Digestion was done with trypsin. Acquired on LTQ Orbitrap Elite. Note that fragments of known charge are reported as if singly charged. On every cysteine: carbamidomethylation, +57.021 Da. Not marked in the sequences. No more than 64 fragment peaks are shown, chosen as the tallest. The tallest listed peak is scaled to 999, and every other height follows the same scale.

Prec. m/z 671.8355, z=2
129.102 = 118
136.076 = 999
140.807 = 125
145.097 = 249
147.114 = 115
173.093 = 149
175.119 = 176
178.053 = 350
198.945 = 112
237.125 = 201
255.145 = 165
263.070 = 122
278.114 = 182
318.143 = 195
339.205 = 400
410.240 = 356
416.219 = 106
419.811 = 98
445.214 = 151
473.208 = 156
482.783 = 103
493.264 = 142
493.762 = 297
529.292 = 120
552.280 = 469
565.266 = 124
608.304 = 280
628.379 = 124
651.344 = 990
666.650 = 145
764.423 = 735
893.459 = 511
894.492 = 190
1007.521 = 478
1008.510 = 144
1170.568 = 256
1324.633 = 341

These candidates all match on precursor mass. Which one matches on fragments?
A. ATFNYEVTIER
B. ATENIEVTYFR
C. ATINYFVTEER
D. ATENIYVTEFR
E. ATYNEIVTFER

E, peptide ATYNEIVTFER.

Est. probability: 99%
Ions assigned: 136.076 [imm. Y], 651.344 [y(5)], 764.423 [y(6)], 893.459 [y(7)], 1007.521 [y(8)], 552.280 [y(4)], 1170.568 [y(9)], 145.097 [a(2)], 318.143 [b(3)-H2O], 278.114 [internal-YN], 175.119 [y(1)], 173.093 [b(2)]